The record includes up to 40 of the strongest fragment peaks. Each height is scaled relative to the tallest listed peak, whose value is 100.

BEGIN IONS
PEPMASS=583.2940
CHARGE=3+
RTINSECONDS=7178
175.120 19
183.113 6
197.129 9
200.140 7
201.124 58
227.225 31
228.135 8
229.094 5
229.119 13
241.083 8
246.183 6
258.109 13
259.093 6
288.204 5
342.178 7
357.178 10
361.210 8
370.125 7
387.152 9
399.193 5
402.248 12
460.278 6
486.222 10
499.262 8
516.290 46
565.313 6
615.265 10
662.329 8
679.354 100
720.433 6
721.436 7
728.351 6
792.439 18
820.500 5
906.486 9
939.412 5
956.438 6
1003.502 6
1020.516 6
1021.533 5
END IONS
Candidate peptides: {"DLQEEINNLYNNIR": 0.99}
Elemental formula: C74H118N22O27
Monoisotopic mass: 1746.8537 Da
Explained intensity: 78%
Bonds covered: 12 of 13
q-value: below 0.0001
Source protein: E3 UFM1-protein ligase 1 (ufl1, Q6PGY6)
Species: Danio rerio
Stretches of unproven order: D1-L2
Interpreted peaks:
  175.120 y1
  200.140 internal-IN-CO
  201.124 a2
  228.135 internal-IN
  229.094 internal-NN
  229.119 b2
  241.083 internal-EE-H2O
  258.109 internal-QE
  259.093 internal-EE
  288.204 y2
  342.178 internal-INN
  357.178 b3
  387.152 internal-QEE
  402.248 y3
  486.222 b4
  499.262 y4-NH3
  516.290 y4
  615.265 b5
  662.329 y5-NH3
  679.354 y5
  728.351 b6
  792.439 y6
  906.486 y7
  939.412 b8-NH3
  956.438 b8
  1003.502 y8-NH3

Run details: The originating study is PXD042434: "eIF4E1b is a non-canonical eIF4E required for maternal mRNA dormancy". The sample was taken from Danio rerio. The study asks how the germline-specific cap-binding protein eIF4E1b stores and represses maternal mRNAs in zebrafish. Interaction partners were identified by anti-GFP immunoprecipitation with mass spectrometry from oocytes and embryos expressing GFP-tagged eIF4E1b or eIF4E1c, with wild-type lysates as bead controls. TMT proteomics of embryo stages and proteomics of mutant gonads were also performed. enzyme=trypsin. Ion dissociation was performed by HCD.